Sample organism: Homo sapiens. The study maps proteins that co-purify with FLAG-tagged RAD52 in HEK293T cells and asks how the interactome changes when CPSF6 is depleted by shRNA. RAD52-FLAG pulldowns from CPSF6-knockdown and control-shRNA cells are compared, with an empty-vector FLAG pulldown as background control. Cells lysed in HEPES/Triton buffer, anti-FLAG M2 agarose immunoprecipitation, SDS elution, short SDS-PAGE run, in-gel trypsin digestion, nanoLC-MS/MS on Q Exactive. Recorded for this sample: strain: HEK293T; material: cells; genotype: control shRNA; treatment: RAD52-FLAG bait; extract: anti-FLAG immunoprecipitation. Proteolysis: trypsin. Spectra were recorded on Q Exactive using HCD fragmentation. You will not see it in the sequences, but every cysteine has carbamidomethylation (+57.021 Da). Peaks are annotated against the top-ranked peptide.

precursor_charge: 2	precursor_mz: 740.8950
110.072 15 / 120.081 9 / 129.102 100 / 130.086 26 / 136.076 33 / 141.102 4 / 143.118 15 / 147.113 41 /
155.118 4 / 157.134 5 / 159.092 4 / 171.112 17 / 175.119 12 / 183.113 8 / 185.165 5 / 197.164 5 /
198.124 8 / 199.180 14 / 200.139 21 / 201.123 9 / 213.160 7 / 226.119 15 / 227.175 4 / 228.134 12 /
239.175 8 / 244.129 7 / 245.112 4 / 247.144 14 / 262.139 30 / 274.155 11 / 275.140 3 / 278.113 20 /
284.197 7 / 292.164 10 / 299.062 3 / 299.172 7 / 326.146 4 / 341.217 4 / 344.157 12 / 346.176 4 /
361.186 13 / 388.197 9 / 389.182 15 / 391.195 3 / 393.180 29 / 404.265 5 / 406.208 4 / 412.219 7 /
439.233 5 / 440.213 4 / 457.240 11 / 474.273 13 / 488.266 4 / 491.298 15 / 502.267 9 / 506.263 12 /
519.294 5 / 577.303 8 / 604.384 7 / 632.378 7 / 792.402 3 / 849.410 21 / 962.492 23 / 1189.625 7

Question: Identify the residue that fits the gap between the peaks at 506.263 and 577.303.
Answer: A residue mass of 71.037, that of alanine (A), matches the observed gap of 71.040.

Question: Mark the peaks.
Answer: 147.113 y_1, 262.139 y_2, 393.180 y_3, 506.263 y_4, 577.303 y_5, 346.176 y_6(2+), 792.402 y_7, 849.410 y_8, 962.492 y_9, 1189.625 y_11, 292.164 b_2, 406.208 b_3, 519.294 b_4, 632.378 b_5, 488.266 b_9(2+), 129.102 y_1-H2O, 130.086 y_1-NH3, 244.129 y_2-H2O, 245.112 y_2-NH3, 274.155 b_2-H2O, 275.140 b_2-NH3, 388.197 b_3-H2O, 389.182 b_3-NH3, 502.267 b_4-NH3, 491.298 a_4, 604.384 a_5, 143.118 int(LG-CO), 171.112 int(LG), 199.180 int(IL-CO), 200.139 int(NI-CO), 227.175 int(IL), 228.134 int(NI), 278.113 int(YN), 284.197 int(ILG), 299.172 int(NAI), 341.217 int(NIL), 344.157 int(GTNA), 391.195 int(YNI), 136.076 Y immonium

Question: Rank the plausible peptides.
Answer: KYNILGTNAIMDK
Assignment confidence: confident, 99%

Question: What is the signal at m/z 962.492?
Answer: m/z 962.492 is y_9: the last 9 residues (LGTNAIMDK), charge 1+.